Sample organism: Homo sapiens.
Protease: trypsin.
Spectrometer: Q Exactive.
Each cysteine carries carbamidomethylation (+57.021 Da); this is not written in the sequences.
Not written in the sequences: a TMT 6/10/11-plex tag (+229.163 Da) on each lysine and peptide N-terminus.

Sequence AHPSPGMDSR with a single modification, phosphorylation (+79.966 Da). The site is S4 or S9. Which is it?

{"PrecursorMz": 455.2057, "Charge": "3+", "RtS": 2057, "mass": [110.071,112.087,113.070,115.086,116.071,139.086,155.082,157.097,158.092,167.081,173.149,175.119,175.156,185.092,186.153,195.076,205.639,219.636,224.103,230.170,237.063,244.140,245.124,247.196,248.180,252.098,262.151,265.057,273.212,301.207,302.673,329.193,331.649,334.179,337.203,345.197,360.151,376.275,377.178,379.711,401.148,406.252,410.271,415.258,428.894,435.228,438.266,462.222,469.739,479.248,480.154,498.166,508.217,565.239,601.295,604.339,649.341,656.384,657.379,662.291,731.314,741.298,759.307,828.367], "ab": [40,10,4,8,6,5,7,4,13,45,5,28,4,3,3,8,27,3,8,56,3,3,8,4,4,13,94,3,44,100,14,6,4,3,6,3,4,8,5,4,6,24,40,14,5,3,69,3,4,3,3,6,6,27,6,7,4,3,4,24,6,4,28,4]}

S4 is the modified position, so the peptide reads AHPS(+79.97)PGMDSR. The ion evidence from y2 at 262.151, y5 at 565.239 and y6 at 662.291 matches a modified S4 and not a modification on S9.

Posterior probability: 99%
Identified fragments: 110.071 imm H, 112.087 imm R-17, 155.082 internal-PG, 158.092 y1-17, 175.119 y1, 219.636 b2^2+, 230.170 tag ion, 237.063 internal-PS(+79.97)-28, 244.140 y2-18, 245.124 y2-17, 262.151 y2, 265.057 internal-PS(+79.97), 273.212 a1, 301.207 b1, 302.673 b4-98^2+, 331.649 y6^2+, 360.151 y3-17, 377.178 y3, 379.711 b6-98^2+, 401.148 internal-PGMD, 410.271 a2, 438.266 b2, 508.217 y4, 565.239 y5, 604.339 b4-98, 662.291 y6, 731.314 y7-98, 828.367 y8-98